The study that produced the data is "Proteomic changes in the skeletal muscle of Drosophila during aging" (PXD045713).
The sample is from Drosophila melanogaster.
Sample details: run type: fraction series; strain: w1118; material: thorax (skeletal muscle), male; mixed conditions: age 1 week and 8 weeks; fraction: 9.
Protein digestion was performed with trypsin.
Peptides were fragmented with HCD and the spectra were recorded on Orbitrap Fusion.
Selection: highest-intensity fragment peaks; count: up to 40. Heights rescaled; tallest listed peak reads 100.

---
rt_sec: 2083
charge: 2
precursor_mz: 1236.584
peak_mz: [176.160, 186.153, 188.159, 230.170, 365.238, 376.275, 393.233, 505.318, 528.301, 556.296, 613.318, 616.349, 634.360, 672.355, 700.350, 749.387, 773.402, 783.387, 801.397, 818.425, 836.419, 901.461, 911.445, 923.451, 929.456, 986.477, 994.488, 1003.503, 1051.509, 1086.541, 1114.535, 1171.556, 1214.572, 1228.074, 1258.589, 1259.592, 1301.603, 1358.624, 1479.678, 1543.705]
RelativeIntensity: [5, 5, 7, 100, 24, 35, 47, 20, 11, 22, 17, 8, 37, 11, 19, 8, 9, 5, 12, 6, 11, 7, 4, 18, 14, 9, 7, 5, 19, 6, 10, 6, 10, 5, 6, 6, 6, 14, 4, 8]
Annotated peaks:
376.275: y1
505.318: y2
634.360: y3
749.387: y4
836.419: y5
923.451: y6
994.488: y7
1051.509: y8
1214.572: y9
1301.603: y10
1358.624: y11
1543.705: y13
393.233: b1
556.296: b2
613.318: b3
700.350: b4
801.397: b5
929.456: b6
986.477: b7
1114.535: b8
1171.556: b9
1258.589: b10
616.349: y3-H2O
783.387: b5-H2O
911.445: b6-H2O
365.238: a1
528.301: a2
672.355: a4
773.402: a5
901.461: a6
1086.541: a8
1228.074: p-NH3++
230.170: whole tag
1259.592: b10 isotope
Rank 1: (tmt)-YYGSTQGQGSYGASSDEEK(tmt), probability 0.99
Mods: a TMT 6/10/11-plex tag on the N-terminus and a TMT 6/10/11-plex tag on K19; Chemical formula: C100[13C]8H160N24[15N]2O40; Explained intensity: 95%; Bond coverage: 18 of 18; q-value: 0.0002; Species: Drosophila melanogaster; Neutral mass: 2471.153 Da; Residues whose order the peaks leave open: none